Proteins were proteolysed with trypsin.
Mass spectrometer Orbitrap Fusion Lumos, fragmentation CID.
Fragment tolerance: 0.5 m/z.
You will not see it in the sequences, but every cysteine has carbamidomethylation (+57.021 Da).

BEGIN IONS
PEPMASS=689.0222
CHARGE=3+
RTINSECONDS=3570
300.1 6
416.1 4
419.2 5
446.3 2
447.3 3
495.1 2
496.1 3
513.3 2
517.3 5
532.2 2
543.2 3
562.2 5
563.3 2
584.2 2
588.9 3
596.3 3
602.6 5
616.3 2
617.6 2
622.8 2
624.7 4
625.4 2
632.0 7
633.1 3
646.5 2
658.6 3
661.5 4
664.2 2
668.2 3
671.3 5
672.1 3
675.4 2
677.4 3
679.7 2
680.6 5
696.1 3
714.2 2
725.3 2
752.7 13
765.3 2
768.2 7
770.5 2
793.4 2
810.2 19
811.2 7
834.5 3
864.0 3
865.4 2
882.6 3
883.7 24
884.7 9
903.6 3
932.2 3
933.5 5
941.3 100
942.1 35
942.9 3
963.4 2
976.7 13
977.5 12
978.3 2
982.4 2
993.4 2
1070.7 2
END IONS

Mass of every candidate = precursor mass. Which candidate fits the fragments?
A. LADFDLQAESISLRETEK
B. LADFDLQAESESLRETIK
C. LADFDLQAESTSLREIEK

LADFDLQAESESLRETIK, labeled B.

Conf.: 0.99
Assigned peaks:
y16 2+ 941.3
y15 2+ 883.7
y14 2+ 810.2
y13 2+ 752.7
y17 2+ 976.7
y11 2+ 632.0
b3 300.1
b5 562.2
y10 2+ 596.3
b4 447.3
b16 2+ 903.6
b6 675.4
b5 isotope 563.3